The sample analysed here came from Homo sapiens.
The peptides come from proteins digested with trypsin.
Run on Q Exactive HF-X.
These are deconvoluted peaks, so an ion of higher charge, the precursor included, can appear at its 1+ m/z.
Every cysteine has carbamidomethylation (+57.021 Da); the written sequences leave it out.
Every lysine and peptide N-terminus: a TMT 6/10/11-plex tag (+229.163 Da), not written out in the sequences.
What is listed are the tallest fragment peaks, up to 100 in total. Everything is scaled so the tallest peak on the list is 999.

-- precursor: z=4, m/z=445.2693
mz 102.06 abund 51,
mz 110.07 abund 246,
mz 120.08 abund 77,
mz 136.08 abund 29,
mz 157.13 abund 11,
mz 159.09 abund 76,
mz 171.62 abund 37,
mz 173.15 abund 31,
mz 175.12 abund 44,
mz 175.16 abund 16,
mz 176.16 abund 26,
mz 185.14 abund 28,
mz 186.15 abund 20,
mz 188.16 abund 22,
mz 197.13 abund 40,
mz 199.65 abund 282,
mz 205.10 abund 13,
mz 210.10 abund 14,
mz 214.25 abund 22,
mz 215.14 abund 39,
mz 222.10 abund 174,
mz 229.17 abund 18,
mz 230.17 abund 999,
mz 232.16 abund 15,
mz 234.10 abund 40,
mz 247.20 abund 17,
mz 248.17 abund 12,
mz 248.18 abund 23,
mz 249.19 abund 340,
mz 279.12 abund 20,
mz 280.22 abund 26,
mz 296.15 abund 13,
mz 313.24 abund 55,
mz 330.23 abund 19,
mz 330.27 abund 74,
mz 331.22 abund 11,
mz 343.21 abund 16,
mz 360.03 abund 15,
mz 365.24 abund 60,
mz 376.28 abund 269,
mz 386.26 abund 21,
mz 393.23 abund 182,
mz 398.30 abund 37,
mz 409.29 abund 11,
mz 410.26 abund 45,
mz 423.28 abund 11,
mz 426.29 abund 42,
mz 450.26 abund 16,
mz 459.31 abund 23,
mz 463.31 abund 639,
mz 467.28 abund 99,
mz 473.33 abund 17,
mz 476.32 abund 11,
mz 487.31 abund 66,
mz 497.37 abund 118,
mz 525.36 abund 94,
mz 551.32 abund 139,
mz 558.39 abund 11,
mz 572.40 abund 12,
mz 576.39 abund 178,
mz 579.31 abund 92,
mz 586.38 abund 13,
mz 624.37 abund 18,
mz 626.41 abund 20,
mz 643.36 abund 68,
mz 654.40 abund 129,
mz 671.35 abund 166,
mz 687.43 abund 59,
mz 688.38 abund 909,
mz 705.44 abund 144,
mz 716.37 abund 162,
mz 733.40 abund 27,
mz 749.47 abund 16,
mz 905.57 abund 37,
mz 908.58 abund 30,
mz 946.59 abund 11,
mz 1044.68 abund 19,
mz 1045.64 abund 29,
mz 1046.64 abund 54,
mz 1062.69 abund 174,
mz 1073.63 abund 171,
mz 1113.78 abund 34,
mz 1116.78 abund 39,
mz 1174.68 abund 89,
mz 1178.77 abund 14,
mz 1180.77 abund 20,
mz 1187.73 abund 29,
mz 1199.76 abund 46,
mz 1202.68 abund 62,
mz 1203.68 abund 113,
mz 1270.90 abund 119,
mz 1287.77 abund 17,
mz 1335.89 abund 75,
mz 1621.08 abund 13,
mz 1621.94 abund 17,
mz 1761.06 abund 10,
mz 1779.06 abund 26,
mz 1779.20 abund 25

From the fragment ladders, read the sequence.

Precursor (4+) at m/z 445.2693: neutral mass 1777.048 Da.

y ions: C-terminus first, starting mass water plus a proton (19.018):
y1 376.28: +357.26 = K(+229.16)
y2 463.31: +87.03 = S
y3 576.39: +113.08 = L/I
y4 705.44: +129.05 = E
y5 1062.69: +357.25 = K(+229.16)
y6 1199.76: +137.07 = H
Intact peptide (MH+) less the final y ion: 578.30 = tentatively W + Y, after taking off the terminal +229.16, order unknown

b ladder as read from the N-terminus, with a proton (1.007) as the base:
b1 393.23: +392.22 = Y with the terminal +229.16
b2 579.31: +186.08 = W
b3 716.37: +137.06 = H
b4 1073.63: +357.26 = K(+229.16)
b5 1202.68: +129.05 = E
Spacing between the final b ion and MH+ minus water: 557.36 = an open gap

Record: peptide YWHKEISK, matched; mass 1777.050 Da, calculated. The mass differences alone cannot distinguish L from I.

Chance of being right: 0.99
Marked peaks:
m/z 376.28: y1
m/z 463.31: y2
m/z 232.16: y2++
m/z 576.39: y3
m/z 705.44: y4
m/z 1062.69: y5
m/z 1199.76: y6
m/z 393.23: b1
m/z 579.31: b2
m/z 716.37: b3
m/z 1073.63: b4
m/z 1202.68: b5
m/z 558.39: y3-H2O
m/z 687.43: y4-H2O
m/z 1044.68: y5-H2O
m/z 365.24: a1
m/z 551.32: a2
m/z 688.38: a3
m/z 1045.64: a4
m/z 1174.68: a5
m/z 459.31: KE-CO internal
m/z 487.31: KE internal
m/z 624.37: HKE internal
m/z 102.06: imm(E)
m/z 110.07: imm(H)
m/z 136.08: imm(Y)
m/z 159.09: imm(W)
m/z 230.17: cleaved tag